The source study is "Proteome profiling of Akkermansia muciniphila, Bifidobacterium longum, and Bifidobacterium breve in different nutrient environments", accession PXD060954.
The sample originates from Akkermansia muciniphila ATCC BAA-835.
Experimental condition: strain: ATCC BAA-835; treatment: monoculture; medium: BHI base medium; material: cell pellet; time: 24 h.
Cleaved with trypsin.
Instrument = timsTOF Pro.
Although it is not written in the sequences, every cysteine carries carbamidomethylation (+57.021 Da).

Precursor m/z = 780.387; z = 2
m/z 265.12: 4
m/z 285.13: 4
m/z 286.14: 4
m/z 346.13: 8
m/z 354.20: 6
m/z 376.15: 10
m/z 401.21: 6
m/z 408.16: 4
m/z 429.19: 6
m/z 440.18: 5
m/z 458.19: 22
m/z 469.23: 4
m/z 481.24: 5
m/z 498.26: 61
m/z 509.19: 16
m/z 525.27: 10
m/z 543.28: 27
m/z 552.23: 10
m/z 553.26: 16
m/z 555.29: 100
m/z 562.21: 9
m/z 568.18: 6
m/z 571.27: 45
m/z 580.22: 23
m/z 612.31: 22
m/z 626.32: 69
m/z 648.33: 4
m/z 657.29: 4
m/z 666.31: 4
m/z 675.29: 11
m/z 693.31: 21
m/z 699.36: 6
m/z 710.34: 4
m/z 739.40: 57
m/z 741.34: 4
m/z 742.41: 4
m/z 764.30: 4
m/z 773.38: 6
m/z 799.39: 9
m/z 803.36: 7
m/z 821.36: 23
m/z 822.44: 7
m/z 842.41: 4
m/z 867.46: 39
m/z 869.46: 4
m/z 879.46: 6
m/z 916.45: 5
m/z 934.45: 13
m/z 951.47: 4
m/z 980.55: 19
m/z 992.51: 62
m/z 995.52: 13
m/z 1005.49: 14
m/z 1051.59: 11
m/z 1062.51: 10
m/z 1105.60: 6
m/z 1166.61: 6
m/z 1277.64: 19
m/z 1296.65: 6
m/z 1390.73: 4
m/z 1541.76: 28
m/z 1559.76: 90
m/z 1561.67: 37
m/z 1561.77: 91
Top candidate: YTEDALQLAGPPER (confidence 99%)
Modifications: none
Calculated monoisotopic mass: 1558.7627 Da
Matched intensity: 57%
Cleavages seen: 10 of 13
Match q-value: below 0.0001
Protein: Glycosyl transferase group 1 (Amuc_2082, B2UPC0)
Position in protein: 178-191
Species: Akkermansia muciniphila
Measured neutral mass: 1558.759 Da
Assignments:
- 401.21: y3
- 498.26: y4
- 555.29: y5
- 626.32: y6
- 739.40: y7
- 867.46: y8
- 980.55: y9
- 1051.59: y10
- 1166.61: y11
- 648.33: y12++
- 265.12: b2
- 509.19: b4
- 580.22: b5
- 693.31: b6
- 821.36: b7
- 934.45: b8
- 1005.49: b9
- 1062.51: b10
- 481.24: y4-NH3
- 1277.64: y12-H2O
- 376.15: b3-H2O
- 562.21: b5-H2O
- 675.29: b6-H2O
- 803.36: b7-H2O
- 916.45: b8-H2O
- 552.23: a5
- 1559.76: p
- 429.19: int(EDAL)